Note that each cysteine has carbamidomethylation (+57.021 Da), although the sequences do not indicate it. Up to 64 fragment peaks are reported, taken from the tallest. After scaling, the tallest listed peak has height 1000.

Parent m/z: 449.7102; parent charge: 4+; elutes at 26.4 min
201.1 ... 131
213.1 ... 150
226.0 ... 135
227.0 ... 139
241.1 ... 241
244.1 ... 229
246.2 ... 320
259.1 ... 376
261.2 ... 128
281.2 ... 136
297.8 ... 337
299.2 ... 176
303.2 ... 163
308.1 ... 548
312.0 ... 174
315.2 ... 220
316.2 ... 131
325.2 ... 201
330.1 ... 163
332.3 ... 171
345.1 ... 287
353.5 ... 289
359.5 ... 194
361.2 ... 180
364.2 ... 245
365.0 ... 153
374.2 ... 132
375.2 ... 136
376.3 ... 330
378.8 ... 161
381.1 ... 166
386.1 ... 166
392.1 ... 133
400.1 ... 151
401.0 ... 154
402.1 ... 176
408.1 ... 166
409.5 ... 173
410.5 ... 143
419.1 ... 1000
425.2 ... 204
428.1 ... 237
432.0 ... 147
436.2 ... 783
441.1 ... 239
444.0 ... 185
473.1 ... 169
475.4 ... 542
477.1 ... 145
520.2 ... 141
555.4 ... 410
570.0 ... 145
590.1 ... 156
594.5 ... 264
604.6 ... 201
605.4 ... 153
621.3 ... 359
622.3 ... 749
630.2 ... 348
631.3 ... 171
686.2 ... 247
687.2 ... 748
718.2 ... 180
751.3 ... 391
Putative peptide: DDGHYVCISTGRPYR, firm
Elemental formula: C76H114N24O25S | Bonds covered: 4 of 14 | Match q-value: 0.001 | Protein match: 5-amino-6-(5-phospho-D-ribitylamino)uracil phosphatase YitU (yitU, P70947) | Location: 36-50 | Taxon: Bacillus subtilis | Neutral mass: 1794.812 Da | Residues whose order the peaks leave open: D1-H4, Y5-V6, S9-R15
Peak identities:
- y_7 2+, 419.1
- y_8 2+ +I, 475.4
- y_9 2+ +C, 555.4
- b_4, 425.2
- b_6 +YV, 687.2
- b_4 2+ or b_2-H2O, 213.1

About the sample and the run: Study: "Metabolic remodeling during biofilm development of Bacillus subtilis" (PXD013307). Taxonomy: Bacillus subtilis subsp. subtilis NCIB 3610 = ATCC 6051 = DSM 10. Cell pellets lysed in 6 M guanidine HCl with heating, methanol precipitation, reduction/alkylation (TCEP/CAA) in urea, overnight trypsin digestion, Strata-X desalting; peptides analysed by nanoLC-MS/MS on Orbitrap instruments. The peptides come from proteins digested with trypsin. Precursor fragmentation: HCD. Fragments were measured at unit resolution, so match them within 0.5 m/z.